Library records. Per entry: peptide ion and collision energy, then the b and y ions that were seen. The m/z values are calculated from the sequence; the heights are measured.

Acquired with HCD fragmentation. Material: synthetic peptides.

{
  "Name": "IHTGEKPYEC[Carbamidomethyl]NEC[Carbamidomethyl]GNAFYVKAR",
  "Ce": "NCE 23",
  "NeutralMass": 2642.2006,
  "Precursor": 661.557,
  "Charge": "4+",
  "mass_to_charge": [657.817,798.360,251.150,636.383,764.677,620.926,783.451,930.886],
  "rel_int": [999,666,278,111,111,55,55,55],
  "ann": ["y11^2","y20^3","b2","y5","y19^3","b16^3","y6","b16^2"]
}

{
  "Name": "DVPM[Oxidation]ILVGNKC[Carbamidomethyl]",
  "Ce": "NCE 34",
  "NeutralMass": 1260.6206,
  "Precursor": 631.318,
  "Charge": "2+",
  "mass_to_charge": [524.270,478.208,179.048,577.276,690.360,803.444,307.143,1047.533,215.103,421.186,950.480,459.191,572.275,685.359,475.744],
  "rel_int": [999,330,260,250,200,170,150,80,60,50,50,20,20,20,10],
  "ann": ["y9^2","y4","y1","y5","y6","y7","y2","y9","b2","y3","y8","b4","b5","b6","y8^2"]
}

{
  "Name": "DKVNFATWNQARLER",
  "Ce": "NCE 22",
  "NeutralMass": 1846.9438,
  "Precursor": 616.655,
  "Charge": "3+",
  "mass_to_charge": [802.918,753.384,622.828,244.129,696.363,343.198,587.310,604.309,175.119,837.423,457.241,536.786,675.346],
  "rel_int": [999,959,390,330,320,290,160,80,60,60,40,40,30],
  "ann": ["y13^2","y12^2","y10^2","b2","y11^2","b3","y9^2","b5","y1","b14^2","b4","y8^2","b6"]
}

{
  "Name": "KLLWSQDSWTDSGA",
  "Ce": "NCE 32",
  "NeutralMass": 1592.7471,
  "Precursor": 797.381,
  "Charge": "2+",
  "mass_to_charge": [234.108,147.076,541.350,958.499,355.270,1144.579,871.467,450.183,1245.626,349.135,756.440,242.186,628.382,1360.653,479.753,623.317,572.793],
  "rel_int": [999,786,684,617,572,460,348,303,224,213,213,191,180,180,90,79,56],
  "ann": ["y3","y2","b4","b8","b3","b9","b7","y5","b10","y4","b6","b2","b5","b11","b8^2","b10^2","b9^2"]
}